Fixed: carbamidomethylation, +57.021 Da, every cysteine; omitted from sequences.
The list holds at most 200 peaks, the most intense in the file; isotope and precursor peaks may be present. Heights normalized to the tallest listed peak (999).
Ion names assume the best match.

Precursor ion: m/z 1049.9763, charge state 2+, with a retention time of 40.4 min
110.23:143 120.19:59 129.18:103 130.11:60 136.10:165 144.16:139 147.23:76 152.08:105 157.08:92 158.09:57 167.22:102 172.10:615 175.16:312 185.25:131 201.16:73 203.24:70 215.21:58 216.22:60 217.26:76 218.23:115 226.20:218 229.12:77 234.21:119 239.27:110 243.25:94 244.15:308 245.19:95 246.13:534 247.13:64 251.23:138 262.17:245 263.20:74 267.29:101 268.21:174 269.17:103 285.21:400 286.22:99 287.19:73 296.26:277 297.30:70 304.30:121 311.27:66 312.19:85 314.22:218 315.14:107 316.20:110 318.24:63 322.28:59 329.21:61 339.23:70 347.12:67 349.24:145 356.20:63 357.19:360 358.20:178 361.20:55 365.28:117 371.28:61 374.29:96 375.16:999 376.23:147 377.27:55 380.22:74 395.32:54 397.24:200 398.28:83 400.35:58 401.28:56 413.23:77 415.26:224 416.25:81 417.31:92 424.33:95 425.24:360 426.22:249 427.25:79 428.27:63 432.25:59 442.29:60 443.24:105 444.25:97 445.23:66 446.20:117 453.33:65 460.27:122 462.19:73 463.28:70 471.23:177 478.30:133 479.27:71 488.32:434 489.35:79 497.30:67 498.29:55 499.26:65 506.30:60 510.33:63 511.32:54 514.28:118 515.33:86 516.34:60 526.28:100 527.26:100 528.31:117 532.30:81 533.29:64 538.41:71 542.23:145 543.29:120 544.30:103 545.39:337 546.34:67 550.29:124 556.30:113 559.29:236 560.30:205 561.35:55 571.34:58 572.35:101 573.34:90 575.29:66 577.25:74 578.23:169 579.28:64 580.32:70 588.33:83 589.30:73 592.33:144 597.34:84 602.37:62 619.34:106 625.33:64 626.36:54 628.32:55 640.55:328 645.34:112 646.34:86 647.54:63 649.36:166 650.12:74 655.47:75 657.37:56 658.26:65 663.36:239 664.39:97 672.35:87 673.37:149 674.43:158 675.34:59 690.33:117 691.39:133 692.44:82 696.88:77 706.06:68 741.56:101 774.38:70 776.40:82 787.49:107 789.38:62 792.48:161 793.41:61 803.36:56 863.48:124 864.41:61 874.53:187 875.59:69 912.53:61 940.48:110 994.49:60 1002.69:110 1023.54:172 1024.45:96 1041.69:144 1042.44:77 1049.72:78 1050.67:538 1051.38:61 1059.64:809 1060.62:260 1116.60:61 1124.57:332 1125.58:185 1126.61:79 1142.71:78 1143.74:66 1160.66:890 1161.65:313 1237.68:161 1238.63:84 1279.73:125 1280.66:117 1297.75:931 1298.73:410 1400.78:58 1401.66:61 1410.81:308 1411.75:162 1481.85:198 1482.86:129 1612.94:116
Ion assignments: 147.23 y1 +K | 218.23 y2 +A | 349.24 y3 +M | 478.30 y4 +E | 592.33 y5 +N | 663.36 y6 +A | 792.48 y7 +E | 863.48 y8 +A | 1023.54 y9 +C | 1124.57 y10 +T | 1237.68 y11 +I | 619.34 y11^2+ | 1400.78 y12 +Y | 172.10 b2 +NG | 285.21 b3 +L | 129.18 y1-18 | 201.16 y2-17 | 460.27 y4-18 | 575.29 y5-17 | 645.34 y6-18 | 774.38 y7-18 | 267.29 b3-18 | 268.21 b3-17 | 365.28 b4-17 | 580.32 b6-18 | 144.16 a2 | 136.10 Y immonium | 664.39 y6 iso1 | 793.41 y7 iso1 | 864.41 y8 iso1 | 1024.45 y9 iso1 | 1125.58 y10 iso1 | 1238.63 y11 iso1 | 1401.66 y12 iso1
Proposed peptide: NGLPSETYITCAEANEMAK
Certainty: very high, 99%
Lower-ranked matches: none
PTMs: only the fixed ones | Backbone bonds with an ion: 14 of 18 | Protein: Uncharacterized protein YmgD (ymgD, P0AB46) | Species: Escherichia coli

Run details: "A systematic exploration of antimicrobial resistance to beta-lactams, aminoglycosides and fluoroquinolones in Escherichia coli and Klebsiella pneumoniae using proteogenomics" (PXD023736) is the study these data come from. The sample was obtained from Escherichia coli. Recorded for this sample: material: cell pellet; medium: Mueller-Hinton II broth; time: overnight culture. Peptides were generated by digestion with trypsin. Spectra from Orbitrap Fusion Lumos, fragmentation method HCD. Fragments were measured at unit resolution, so match them within 0.5 m/z.